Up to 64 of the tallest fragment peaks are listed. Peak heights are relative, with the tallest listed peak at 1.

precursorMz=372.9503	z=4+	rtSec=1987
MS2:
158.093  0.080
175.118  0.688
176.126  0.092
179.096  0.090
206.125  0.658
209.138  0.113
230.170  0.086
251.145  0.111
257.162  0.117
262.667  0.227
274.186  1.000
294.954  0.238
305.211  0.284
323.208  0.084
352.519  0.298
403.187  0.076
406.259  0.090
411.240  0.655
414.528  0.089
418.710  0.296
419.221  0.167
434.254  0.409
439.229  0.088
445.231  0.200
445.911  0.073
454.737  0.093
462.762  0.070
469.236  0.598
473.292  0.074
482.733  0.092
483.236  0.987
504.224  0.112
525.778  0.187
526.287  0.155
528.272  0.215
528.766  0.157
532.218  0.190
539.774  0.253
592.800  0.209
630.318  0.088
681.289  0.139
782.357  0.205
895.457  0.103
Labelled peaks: y1 +R at 175.118; y2 +V at 274.186; y3 +H at 411.240; y3^2 at 206.125; y4^2 +L at 262.667; y8^2 at 528.272; y8^3 at 352.519; b1 +(+304.21)-E at 434.254; b4^2 +MRD at 418.710; b5^2 +E at 483.236; b6^2 +L at 539.774; y1-17 at 158.093; y2-17 at 257.162; a1 at 406.259; int MRDE at 532.218; whole tag at 305.211
Best candidate: (+304.21)-EMRDELHVR - almost certain, 99%
Modified residues: a TMTpro tag on the N-terminus; Share of listed intensity explained: 63%; Bond coverage: 6 of 8; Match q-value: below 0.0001; Order taken from the database: M2-D4

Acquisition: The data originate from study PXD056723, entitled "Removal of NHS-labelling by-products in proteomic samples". The study's record names Homo sapiens and Bos taurus. The sample: strain: Expi293; material: cell line tryptic peptides; treatment: Tris quench. Proteolytic enzyme: trypsin. Fragment spectra were generated by HCD and measured on Orbitrap Ascend.